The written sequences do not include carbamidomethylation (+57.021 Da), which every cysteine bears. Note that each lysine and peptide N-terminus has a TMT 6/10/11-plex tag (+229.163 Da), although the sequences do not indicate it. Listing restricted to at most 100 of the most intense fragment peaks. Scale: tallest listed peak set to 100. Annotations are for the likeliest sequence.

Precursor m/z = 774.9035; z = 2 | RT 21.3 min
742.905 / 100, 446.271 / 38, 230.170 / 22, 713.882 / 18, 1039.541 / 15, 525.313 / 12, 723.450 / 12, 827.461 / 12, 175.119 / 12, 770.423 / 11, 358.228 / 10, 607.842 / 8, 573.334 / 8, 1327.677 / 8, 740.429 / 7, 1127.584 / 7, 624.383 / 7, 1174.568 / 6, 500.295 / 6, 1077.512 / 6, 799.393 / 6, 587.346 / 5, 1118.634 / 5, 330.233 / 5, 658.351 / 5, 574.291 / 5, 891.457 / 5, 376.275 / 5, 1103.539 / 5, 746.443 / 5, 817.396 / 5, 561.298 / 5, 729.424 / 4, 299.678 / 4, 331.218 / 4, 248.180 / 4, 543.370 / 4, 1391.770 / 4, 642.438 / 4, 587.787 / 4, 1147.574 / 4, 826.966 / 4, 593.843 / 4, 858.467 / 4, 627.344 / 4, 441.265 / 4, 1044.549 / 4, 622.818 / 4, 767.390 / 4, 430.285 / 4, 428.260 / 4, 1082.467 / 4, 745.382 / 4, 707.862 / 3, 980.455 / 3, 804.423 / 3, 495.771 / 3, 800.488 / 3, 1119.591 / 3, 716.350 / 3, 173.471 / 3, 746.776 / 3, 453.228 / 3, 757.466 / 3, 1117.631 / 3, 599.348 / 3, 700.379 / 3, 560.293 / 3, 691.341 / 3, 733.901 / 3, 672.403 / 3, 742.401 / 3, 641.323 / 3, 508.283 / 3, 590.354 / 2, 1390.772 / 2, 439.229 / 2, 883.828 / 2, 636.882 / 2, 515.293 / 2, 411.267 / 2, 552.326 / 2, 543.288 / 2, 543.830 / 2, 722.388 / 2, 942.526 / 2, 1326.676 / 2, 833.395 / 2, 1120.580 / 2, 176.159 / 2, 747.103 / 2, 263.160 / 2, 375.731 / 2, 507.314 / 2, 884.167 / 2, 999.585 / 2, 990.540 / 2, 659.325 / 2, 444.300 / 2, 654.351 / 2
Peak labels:
175.119	y1 +R
446.271	y4 +GTI
561.298	y5 +N[Deamidated]
658.351	y6 +P
745.382	y7 +S
858.467	y8 +L
1044.549	y9 +W
358.228	b1 +Q
691.341	b3 +M[Oxidation]W
804.423	b4 +L
891.457	b5 +S
1103.539	b7 +PN[Deamidated]
428.260	y4-H2O
543.288	y5-H2O
641.323	y6-NH3
1127.584	y10-CH4SO
441.265	b2-CH4SO
627.344	b3-CH4SO
740.429	b4-CH4SO
827.461	b5-CH4SO
1039.541	b7-CH4SO
330.233	a1
742.905	prec-CH4SO++
230.170	whole tag
ID: QM[Oxidation]WLSPN[Deamidated]GTIR (almost certain)
Molecular formula: C65[13C]4H110N17[15N]O20S; Monoisotopic mass: 1547.7969 Da; Matched intensity: 48%; Backbone bonds with an ion: 8 of 10; Organism: Chaetomium thermophilum; Order not shown by the fragments: G8-I10

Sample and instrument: The sample originates from Thermochaetoides thermophila. Conditions of this sample: strain: CGMCC 3.17990; material: mycelium; medium: CCM medium; time: 3 days growth; temperature: 30, 50 and 55 °C mixed in one TMT set; fraction: 10. The proteins underwent trypsin digestion. Instrument = Q Exactive Plus; fragmentation = HCD.